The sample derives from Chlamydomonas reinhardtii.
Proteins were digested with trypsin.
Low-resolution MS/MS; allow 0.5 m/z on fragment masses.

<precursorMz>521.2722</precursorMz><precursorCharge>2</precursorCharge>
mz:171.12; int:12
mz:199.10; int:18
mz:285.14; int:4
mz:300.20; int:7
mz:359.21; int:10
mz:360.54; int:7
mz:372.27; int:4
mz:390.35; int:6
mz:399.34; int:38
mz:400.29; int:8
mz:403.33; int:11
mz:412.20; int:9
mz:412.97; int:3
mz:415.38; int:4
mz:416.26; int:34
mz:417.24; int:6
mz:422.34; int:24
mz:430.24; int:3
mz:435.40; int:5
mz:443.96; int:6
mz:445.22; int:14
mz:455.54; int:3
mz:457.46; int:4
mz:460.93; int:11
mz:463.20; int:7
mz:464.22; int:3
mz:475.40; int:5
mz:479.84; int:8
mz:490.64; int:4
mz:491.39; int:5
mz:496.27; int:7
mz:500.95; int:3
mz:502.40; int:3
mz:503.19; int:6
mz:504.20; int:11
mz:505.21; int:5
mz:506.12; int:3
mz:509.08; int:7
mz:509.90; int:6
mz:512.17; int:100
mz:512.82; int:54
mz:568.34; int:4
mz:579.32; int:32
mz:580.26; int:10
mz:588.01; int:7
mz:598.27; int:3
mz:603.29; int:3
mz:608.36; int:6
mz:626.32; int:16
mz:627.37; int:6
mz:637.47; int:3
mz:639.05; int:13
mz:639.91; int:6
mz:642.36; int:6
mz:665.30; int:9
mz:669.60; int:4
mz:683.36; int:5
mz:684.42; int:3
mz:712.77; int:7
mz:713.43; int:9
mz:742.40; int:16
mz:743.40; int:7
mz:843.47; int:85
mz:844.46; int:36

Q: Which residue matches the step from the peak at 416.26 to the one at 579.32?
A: Peak-to-peak difference 163.06; matches tyrosine (Y), residue mass 163.06.

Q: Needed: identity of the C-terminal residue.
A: R = arginine.

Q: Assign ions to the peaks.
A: 359.21 -> y3 +PSR; 416.26 -> y4 +G; 579.32 -> y5 +Y; 742.40 -> y6 +Y; 843.47 -> y7 +T; 422.34 -> y7++; 199.10 -> b2 +VV; 300.20 -> b3 +T; 463.20 -> b4 +Y; 626.32 -> b5 +Y; 683.36 -> b6 +G; 445.22 -> b4-H2O; 608.36 -> b5-H2O; 665.30 -> b6-H2O; 171.12 -> a2; 512.17 -> precursor-H2O++; 417.24 -> y4 M+1; 580.26 -> y5 M+1; 627.37 -> b5 M+1; 743.40 -> y6 M+1; 844.46 -> y7 M+1

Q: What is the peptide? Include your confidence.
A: VVTYYGPSR
Confidence in the match: 99%

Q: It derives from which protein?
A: Uncharacterized protein (CHLRE_02g087600v5, A0A2K3E133), residues 429 to 437.

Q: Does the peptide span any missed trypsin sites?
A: Missed sites: 0.

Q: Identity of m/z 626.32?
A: The peak at m/z 626.32 is the ion b5, which here means the first 5 residues (VVTYY), charge 1+.

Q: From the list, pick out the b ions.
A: b2, b3, b4, b5 and b6.